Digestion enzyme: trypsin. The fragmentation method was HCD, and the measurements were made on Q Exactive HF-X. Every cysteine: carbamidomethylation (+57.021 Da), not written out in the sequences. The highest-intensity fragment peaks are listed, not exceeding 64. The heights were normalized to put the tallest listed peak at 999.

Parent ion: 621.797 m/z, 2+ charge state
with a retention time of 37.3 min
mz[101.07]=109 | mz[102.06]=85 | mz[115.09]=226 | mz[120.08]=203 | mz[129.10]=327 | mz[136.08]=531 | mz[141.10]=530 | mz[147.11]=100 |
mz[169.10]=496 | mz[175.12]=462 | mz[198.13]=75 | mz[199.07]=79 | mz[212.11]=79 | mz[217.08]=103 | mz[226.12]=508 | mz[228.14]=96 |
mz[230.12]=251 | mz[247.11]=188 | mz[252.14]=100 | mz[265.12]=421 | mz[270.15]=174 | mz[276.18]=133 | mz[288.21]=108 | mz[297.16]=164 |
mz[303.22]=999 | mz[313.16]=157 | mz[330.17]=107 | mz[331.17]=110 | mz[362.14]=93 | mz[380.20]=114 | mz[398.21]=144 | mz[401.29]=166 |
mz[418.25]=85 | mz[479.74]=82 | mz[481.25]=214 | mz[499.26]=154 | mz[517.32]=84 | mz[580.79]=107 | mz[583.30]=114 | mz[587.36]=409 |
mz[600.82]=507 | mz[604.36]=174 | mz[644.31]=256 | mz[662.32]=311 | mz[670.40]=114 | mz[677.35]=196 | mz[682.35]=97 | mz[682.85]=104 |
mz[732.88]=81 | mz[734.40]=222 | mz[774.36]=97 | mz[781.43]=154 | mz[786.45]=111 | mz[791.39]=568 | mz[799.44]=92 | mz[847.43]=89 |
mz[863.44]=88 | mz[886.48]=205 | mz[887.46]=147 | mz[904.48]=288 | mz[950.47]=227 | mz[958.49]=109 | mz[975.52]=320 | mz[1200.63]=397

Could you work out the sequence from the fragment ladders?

For the precursor at m/z 621.797 in charge state 2+, the neutral mass is 1241.579 Da.

Series: y; read from: C-terminus; start: water plus a proton (19.018):
y1 175.12: +156.10 = R
y2 288.21: +113.09 = L/I
y3 401.29: +113.08 = L/I
y? 587.36: +186.07 = a gap that may be W, or A + D, or E + G (this step gives no order)
y? 734.40: +147.04 = M(+15.99)
y? 863.44: +129.04 = E
y? 950.47: +87.03 = S
The last y ion falls 292.12 short of MH+, which corresponds to a gap that may be E + Y (this step gives no order)

Partial sequence: [292.12 Da]SEM[+15.9949][186.07 Da]LLR. L stands for leucine or isoleucine, which have the same mass.

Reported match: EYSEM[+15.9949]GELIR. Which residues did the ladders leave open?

292.12 = EY (calculated 292.106)
186.07 = GE (calculated 186.064)
Its calculated mass is 1241.560 Da, and the precursor gives 1241.579.

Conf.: secure
Peak identities:
* 102.06 = a1
* 136.08 = imm(Y)
* 175.12 = y1
* 265.12 = a2
* 288.21 = y2
* 362.14 = b3-H2O
* 401.29 = y3
* 587.36 = y5
* 670.40 = y6-CH4SO
* 734.40 = y6
* 799.44 = y7-CH4SO
* 863.44 = y7
* 886.48 = y8-CH4SO
* 950.47 = y8